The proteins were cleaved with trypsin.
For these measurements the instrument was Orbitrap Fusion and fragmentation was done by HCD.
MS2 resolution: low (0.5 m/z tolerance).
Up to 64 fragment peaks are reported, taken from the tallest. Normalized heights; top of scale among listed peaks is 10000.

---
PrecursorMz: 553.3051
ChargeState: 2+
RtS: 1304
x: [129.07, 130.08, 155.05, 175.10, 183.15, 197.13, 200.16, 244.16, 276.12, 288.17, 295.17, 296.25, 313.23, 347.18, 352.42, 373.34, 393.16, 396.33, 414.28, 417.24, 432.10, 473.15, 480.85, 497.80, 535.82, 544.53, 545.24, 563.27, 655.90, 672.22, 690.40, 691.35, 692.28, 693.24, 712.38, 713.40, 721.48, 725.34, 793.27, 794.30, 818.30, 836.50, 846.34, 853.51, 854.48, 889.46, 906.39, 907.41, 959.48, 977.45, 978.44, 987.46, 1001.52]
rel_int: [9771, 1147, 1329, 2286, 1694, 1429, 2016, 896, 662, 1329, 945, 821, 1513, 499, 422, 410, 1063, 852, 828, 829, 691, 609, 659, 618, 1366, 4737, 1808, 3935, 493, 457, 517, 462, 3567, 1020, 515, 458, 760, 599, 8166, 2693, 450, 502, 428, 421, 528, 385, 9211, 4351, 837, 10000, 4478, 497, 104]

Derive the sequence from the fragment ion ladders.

The precursor at m/z 553.3051, charge 2+, has a neutral mass of 1104.596 Da.

The y series is read from the C-terminus and starts from water plus a proton (19.018):
y1 175.10: +156.08 = R
y3 393.16: +218.06 = maybe A + F, or A + M(+15.99), or C + D, or M + S; order not shown
y5 563.27: +170.11 = maybe A + V, or G + L/I; order not shown
y6 692.28: +129.01 = E
y7 793.27: +100.99 = T
y8 906.39: +113.12 = L/I
y9 977.45: +71.06 = A
Last y -> MH+ (whole peptide): 128.15 = K/Q

b ladder, starting at 1.007 for a proton, read from the N-terminus:
b2 200.16: +199.15 = maybe A + K/Q; order not shown
b3 313.23: +113.07 = L/I
b4 414.28: +101.05 = T
b? 713.40: +299.12 = maybe L/I + W; order not shown
The gap from the last b ion to the whole peptide (MH+, less water) is 374.19, which corresponds to residues left unassigned

That gives (K/Q)ALTE[170.11][218.06]R; these steps do not settle the rest. Mass does not tell L from I, so L stands for either.

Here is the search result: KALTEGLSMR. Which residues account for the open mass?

170.11 = GL (calculated 170.106)
218.06 = SM (calculated 218.073)
Peptide mass: 1104.596 Da (calculated).

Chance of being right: 0.99
Matched peaks:
y1 175.10
b2-17 183.15
b2 200.16
y2-18 288.17
b3-18 295.17
b3 313.23
y3 393.16
b4-18 396.33
b4 414.28
p-18^2 544.53
y5 563.27
y6 692.28
y6+i 693.24
b7 713.40
y7 793.27
y7+i 794.30
y8-17 889.46
y8 906.39
y8+i 907.41
y9-18 959.48
y9 977.45
y9+i 978.44